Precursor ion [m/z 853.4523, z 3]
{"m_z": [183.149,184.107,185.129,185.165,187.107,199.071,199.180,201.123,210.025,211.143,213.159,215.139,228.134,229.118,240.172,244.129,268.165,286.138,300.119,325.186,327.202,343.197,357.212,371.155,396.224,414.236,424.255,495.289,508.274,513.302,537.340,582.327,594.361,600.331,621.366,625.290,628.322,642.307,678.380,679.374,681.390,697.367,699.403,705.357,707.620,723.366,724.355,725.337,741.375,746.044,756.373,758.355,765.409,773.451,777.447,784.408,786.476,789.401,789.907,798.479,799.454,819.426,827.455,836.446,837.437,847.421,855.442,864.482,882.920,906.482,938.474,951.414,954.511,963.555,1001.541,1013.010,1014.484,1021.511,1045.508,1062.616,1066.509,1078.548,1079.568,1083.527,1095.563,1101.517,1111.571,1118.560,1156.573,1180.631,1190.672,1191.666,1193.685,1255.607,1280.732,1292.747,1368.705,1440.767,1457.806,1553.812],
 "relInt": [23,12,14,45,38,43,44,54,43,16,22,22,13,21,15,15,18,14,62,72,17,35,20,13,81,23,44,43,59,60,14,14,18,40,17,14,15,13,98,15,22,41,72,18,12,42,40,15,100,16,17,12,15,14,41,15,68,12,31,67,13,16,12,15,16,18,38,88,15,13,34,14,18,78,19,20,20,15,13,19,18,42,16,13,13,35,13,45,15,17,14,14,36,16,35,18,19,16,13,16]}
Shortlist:
1. DTTPLNVLC(cam)SPGIQVVSVGIKDVF | 0.99
PTMs: carbamidomethylation on C9; Precursor mass error: -4.3 ppm; Intensity explained: 45%; Protein match: Collagen alpha-1(VI) chain (COL6A1, P12109); Location: 737-760; Taxon: Homo sapiens; Order taken from the database: D1-N6, L8-C9, P11-G12, K21-F24
What each peak is: y4 (508.274) | y5 (621.366) | y6 (678.380) | y7 (777.447) | y8 (864.482) | y9 (963.555) | y10 (1062.616) | y11 (1190.672) | b6 (642.307) | b7 (741.375) | b9 (1014.484) | b10 (1101.517) | b12 (1255.607) | b2-H2O (199.071) | b3-H2O (300.119) | b6-NH3 (625.290) | b7-H2O (723.366) | b7-NH3 (724.355) | b8-H2O (836.446) | b8-NH3 (837.437) | internal SVG (244.129) | internal PGI (268.165) | internal PLN (325.186) | internal LNV (327.202) | internal KDV (343.197) | internal IKD (357.212) | internal PGIQ (396.224) | internal QVVS (414.236) | internal PLNV (424.255) | internal PGIQV (495.289) | internal PLNVL (537.340) | internal PGIQVV (594.361) | internal PLNVLC(cam) (697.367) | y11 13C (1191.666)

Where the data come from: In terms of species, the sample is from Homo sapiens. Sample conditions: material: lung tissue; clinical group: adjacent non-malignant lung tissue; method: nanoLC-MS/MS, Q Exactive Plus, data-dependent, label-free. Peptide fragmentation: HCD.